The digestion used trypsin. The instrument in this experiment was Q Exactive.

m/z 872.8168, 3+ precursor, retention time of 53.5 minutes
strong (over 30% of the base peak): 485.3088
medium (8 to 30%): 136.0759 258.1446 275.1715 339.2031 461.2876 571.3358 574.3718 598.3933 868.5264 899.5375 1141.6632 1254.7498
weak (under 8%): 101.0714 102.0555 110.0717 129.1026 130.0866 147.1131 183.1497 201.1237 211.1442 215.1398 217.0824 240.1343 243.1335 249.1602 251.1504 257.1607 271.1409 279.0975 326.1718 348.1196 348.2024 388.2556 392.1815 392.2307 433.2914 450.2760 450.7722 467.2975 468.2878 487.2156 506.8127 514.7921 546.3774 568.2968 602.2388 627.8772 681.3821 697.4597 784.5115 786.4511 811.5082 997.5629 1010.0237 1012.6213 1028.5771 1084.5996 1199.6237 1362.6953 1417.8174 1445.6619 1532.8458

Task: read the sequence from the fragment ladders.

Given a precursor m/z of 872.8168 and a charge of 3+, the neutral mass equals 2615.429 Da.

Series: y; read from: C-terminus; start: water plus a proton (19.018):
y1 147.1131: +128.0953 = K
y2 275.1715: +128.0584 = Q
y3 388.2556: +113.0841 = L/I
y4 485.3088: +97.0532 = P
y5 598.3933: +113.0845 = L/I
y6 697.4597: +99.0664 = V
y7 811.5082: +114.0485 = N
y8 868.5264: +57.0182 = G
y9 997.5629: +129.0365 = E
y10 1084.5996: +87.0367 = S
y11 1199.6237: +115.0241 = D
y12 1362.6953: +163.0716 = Y
End of the y ladder to MH+: 1253.74 = a gap that this step does not resolve

b ions: N-terminus first, starting mass one proton (1.007):
b2 211.1442: +210.1369 = a gap that could be L/I + P
b4 461.2876: +250.1434 = a gap that could be H + L/I
b5 574.3718: +113.0842 = L/I
b7 784.5115: +210.1397 = a gap that could be L/I + P
b8 899.5375: +115.0260 = D
b9 1012.6213: +113.0838 = L/I
b10 1141.6632: +129.0419 = E
b11 1254.7498: +113.0866 = L/I
b12 1417.8174: +163.0676 = Y
b13 1532.8458: +115.0284 = D

The steps fix {210.1369}{250.1434}L{210.1397}DLELYDSEGNVLPLQK, where a mass stands for residues that they leave open. L stands for leucine or isoleucine, which have the same mass.

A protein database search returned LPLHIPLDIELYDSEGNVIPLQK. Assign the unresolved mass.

- LP: calculated 210.137, observed 210.1369
- LH: calculated 250.143, observed 250.1434
- PL: calculated 210.137, observed 210.1397
Total: 2615.421 Da calculated, 2615.429 Da from the precursor.

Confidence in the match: 0.99
Fragment ions:
y1: 147.1131
y2: 275.1715
y3: 388.2556
y4: 485.3088
y5: 598.3933
y6: 697.4597
y7: 811.5082
y8: 868.5264
y9: 997.5629
y10: 1084.5996
y11: 1199.6237
y12: 1362.6953
b2: 211.1442
b4: 461.2876
b5: 574.3718
b7: 784.5115
b8: 899.5375
b8^2: 450.2760
b9: 1012.6213
b9^2: 506.8127
b10: 1141.6632
b10^2: 571.3358
b11: 1254.7498
b11^2: 627.8772
b12: 1417.8174
b13: 1532.8458
b18^2: 1010.0237
y1-H2O: 129.1026
y1-NH3: 130.0866
y2-H2O: 257.1607
y2-NH3: 258.1446
y4-H2O: 467.2975
y4-NH3: 468.2878
a2: 183.1497
a4: 433.2914
a5: 546.3774
internal-IE-CO: 215.1398
internal-SE: 217.0824
internal-IE: 243.1335
internal-LH: 251.1504
internal-GNV: 271.1409
internal-YD: 279.0975
internal-PLD: 326.1718
internal-PLQ: 339.2031
internal-PLH: 348.2024
internal-LYD: 392.1815
internal-PLDIE: 568.2968
internal-PLDIEL: 681.3821
imm(Q): 101.0714
imm(E): 102.0555
imm(H): 110.0717
imm(Y): 136.0759